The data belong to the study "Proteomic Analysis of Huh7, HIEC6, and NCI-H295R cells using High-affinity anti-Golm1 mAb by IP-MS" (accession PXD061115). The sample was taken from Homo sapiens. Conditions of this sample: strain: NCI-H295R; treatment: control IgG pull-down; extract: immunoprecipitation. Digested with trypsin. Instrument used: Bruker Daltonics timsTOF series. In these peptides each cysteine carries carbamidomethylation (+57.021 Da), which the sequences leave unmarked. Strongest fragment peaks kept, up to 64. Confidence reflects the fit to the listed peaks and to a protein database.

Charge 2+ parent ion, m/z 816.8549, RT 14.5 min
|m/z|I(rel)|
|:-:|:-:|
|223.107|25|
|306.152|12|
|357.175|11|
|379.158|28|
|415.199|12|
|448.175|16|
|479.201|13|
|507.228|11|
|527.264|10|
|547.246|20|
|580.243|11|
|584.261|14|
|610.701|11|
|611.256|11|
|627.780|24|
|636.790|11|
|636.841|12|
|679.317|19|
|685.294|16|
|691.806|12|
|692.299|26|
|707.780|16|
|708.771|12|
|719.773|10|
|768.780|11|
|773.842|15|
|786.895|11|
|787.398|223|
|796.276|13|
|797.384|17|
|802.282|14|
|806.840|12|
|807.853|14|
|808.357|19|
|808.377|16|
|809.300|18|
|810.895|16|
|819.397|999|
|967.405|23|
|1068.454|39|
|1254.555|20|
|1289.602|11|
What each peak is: 479.201 (y4), 580.243 (y5 +T), 679.317 (y6 +V), 967.405 (y8 +CQ), 1068.454 (y9 +T), 584.261 (y10 2+ +V), 1254.555 (y11 +S), 627.780 (y11 2+), 691.806 (y12 2+ +Q), 379.158 (b3 +SYQ), 547.246 (b5-H2O), 223.107 (a2), 807.853 (precursor-H2O 2+), 808.357 (precursor-H2O 2+ 13C)
Peptide: SYQSVTCQVTHEGH (99%)
Modified residues: only the fixed ones | Chemical formula: C67H101N21O25S | Monoisotopic mass: 1631.6998 Da | Mass error: -2.8 ppm | Explained intensity: 15% | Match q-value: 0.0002 | Specificity: one end was not made by the enzyme